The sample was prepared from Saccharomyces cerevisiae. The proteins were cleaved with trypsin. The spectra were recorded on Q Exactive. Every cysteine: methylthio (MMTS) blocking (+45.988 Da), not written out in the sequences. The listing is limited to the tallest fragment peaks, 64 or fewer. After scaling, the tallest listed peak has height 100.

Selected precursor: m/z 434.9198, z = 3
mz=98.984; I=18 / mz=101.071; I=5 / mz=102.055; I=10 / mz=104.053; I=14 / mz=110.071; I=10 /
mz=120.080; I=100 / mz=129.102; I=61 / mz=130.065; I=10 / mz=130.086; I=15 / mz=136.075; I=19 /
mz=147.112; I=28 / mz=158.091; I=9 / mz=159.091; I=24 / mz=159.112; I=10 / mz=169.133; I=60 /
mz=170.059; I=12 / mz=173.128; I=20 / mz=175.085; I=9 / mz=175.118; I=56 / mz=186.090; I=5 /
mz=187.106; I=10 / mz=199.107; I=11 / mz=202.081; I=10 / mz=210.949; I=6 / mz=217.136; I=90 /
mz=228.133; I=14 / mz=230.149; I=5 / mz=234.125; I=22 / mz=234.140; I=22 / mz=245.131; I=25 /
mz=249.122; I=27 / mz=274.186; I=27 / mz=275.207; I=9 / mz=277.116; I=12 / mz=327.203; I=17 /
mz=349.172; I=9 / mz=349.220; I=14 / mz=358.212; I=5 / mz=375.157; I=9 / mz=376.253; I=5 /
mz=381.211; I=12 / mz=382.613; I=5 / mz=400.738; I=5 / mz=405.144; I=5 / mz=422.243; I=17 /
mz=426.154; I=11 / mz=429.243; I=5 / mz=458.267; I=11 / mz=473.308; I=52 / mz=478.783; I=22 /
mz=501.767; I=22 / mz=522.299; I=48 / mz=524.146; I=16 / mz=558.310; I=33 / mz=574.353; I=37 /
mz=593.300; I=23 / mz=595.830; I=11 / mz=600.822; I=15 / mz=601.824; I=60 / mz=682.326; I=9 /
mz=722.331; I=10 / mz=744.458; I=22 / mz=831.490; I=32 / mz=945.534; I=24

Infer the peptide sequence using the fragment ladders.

The neutral mass calculated from the precursor m/z 434.9198 and charge 3+ is 1301.738 Da.

In the y series, reading runs from the C-terminus and begins at water plus a proton (19.018):
y1 147.112: +128.094 = K
y2 275.207: +128.095 = K
y3 376.253: +101.046 = T
y4 473.308: +97.055 = P
y5 574.353: +101.045 = T
y7 744.458: +170.105 = a gap that fits A + V, or G + L/I (order open)
y8 831.490: +87.032 = S
y9 945.534: +114.044 = N
The gap from the last y ion to the whole peptide (MH+) is 357.21, which corresponds to an open gap

Reading the b ions from the N-terminus, with a proton (1.007) as the start:
b2 245.131: +244.124 = a gap that fits F + P, or L/I + M (order open)
b3 358.212: +113.081 = L/I

Reading, N- to C-terminus: [gap 244.124]LNS[gap 170.105]TPTKK (unresolved stretches are given as masses). L stands for leucine or isoleucine, which have the same mass.

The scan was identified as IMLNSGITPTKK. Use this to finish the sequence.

244.124: IM, 244.125 by calculation
170.105: GI, 170.106 by calculation
Calculated mass 1301.738 Da; observed 1301.738 Da.

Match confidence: 99%
Assigned peaks: 104.05 M immonium, 129.10 y1-18, 130.09 y1-17, 147.11 y1, 217.14 a2, 245.13 b2, 275.21 y2, 327.20 int(PTK), 358.21 b3, 376.25 y3, 429.24 p-17^3, 473.31 y4, 574.35 y5, 744.46 y7, 831.49 y8, 945.53 y9